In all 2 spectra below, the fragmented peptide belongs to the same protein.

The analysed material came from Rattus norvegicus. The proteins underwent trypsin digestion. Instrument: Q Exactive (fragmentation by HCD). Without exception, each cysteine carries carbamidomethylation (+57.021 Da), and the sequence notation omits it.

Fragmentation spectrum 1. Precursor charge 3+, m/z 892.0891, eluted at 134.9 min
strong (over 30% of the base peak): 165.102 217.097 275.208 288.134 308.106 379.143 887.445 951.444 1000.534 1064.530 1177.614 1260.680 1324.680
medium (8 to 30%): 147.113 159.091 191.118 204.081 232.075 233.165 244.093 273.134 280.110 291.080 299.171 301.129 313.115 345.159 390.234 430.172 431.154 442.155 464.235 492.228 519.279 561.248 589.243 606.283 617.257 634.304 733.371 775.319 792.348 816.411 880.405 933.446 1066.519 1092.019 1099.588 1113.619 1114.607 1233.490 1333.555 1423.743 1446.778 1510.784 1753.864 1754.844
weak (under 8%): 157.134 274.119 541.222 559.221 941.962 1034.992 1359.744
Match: FCALNWEDQSVFILAM[Oxidation]VDEDKK
Reliability: 0.99
Labelled peaks:
379.143 b3
308.106 b2
1064.530 y9
951.444 y8
1324.680 y11
1177.614 y10
1260.680 y11-CH4SO
1000.534 y9-CH4SO
275.208 y2
887.445 y8-CH4SO
880.405 y7
733.371 y6
634.304 y5
345.159 int CAL
519.279 y4
280.110 a2
1510.784 y13
816.411 y7-CH4SO
301.129 int NW
1113.619 y10-CH4SO
1423.743 y12
159.091 immonium W
232.075 int CA
273.134 int NW-CO
492.228 b4
1233.490 b10-H2O
775.319 b6-NH3
1333.555 b11-NH3
244.093 int DQ
204.081 int CA-CO
1446.778 y13-CH4SO
390.234 y3
430.172 int NWE
589.243 b5-NH3
464.235 a4
1092.019 y18²⁺
792.348 b6
147.113 y1
299.171 int ALN
431.154 int WED
1753.864 y15
1359.744 y12-CH4SO
1034.992 y17²⁺
941.962 y16²⁺

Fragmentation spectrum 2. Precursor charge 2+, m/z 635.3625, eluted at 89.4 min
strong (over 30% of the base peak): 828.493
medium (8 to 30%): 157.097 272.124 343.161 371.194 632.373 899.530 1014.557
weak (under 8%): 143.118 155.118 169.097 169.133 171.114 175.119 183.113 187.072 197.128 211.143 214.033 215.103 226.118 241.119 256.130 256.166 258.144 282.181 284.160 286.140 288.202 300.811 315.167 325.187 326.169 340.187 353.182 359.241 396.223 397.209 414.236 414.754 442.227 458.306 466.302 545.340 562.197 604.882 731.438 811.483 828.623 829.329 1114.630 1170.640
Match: VGVDAPVSSVALR
Reliability: 0.99
Labelled peaks:
828.493 y8
1014.557 y10
343.161 int GVDA
272.124 int GVD
899.530 y9
157.097 b2
632.373 y6
371.194 b4
731.438 y7
215.103 int VD
1170.640 y12
286.140 int VDA
175.119 y1
169.133 int PV-CO
414.236 a5
545.340 y5
169.097 int AP
353.182 b4-H2O
256.166 b3
143.118 int VA-CO
442.227 b5
197.128 int PV
458.306 y4
187.072 int DA
359.241 y3
171.114 int VA
288.202 y2
258.144 int SVA
284.160 int PVS
414.754 y8²⁺

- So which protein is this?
  Regucalcin (Rgn, Q03336).

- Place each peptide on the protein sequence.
  VGVDAPVSSVALR (52-64), FCALNWEDQSVFILAMVDEDKK (77-98).

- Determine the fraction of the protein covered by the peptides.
  The peptides cover 35 of the 299 residues, i.e. 12%.